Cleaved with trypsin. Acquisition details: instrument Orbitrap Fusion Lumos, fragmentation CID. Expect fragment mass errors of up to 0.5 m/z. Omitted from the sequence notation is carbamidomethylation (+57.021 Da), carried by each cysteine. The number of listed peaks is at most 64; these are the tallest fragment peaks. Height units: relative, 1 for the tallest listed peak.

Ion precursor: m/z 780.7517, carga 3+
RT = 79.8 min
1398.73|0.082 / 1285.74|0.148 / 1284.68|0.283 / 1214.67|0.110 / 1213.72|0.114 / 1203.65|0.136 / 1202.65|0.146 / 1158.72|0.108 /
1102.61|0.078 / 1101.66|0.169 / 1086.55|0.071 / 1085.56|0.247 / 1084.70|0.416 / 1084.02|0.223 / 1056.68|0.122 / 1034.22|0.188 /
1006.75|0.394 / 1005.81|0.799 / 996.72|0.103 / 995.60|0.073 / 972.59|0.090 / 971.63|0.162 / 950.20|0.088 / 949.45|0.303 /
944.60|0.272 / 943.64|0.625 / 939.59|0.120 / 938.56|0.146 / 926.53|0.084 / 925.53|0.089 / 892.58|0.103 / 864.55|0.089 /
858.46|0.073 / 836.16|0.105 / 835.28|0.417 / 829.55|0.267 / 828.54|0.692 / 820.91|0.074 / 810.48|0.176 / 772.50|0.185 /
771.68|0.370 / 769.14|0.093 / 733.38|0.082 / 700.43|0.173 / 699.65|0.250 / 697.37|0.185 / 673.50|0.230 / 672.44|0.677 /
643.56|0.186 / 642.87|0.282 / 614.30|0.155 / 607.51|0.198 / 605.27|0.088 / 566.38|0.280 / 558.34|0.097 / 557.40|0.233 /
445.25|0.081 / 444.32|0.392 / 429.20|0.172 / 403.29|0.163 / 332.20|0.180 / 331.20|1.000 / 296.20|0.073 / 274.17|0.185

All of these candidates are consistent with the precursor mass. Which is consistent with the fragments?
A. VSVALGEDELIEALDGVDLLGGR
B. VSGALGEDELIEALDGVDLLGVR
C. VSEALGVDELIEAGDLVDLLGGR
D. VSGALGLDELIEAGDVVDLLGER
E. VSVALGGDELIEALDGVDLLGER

B
The matched b and y ions number 4 for A, 15 for B, 6 for C, 0 for D and 6 for E.

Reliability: firm, 99%
What each peak is:
| m/z | ion |
|---|---|
| 274.17 | y2 |
| 331.20 | y3 |
| 444.32 | y4 |
| 557.40 | y5 |
| 672.44 | y6 |
| 771.68 | y7 |
| 828.54 | y8 |
| 943.64 | y9 |
| 1056.68 | y10 |
| 614.30 | b7 |
| 858.46 | b9 |
| 971.63 | b10 |
| 1084.70 | b11 |
| 1213.72 | b12 |
| 607.51 | b12++ |
| 1284.68 | b13 |
| 642.87 | b13++ |
| 699.65 | b14++ |
| 835.28 | b17++ |
| 892.58 | b18++ |
| 949.45 | b19++ |
| 1005.81 | b20++ |
| 1034.22 | b21++ |
| 810.48 | y8-H2O |
| 925.53 | y9-H2O |
| 996.72 | b20-H2O++ |
| 445.25 | y4 13C |
| 558.34 | y5 13C |
| 673.50 | y6 13C |
| 772.50 | y7 13C |
| 829.55 | y8 13C |
| 944.60 | y9 13C |
| 972.59 | b10 13C |
| 1085.56 | b11 13C |
| 1285.74 | b13 13C |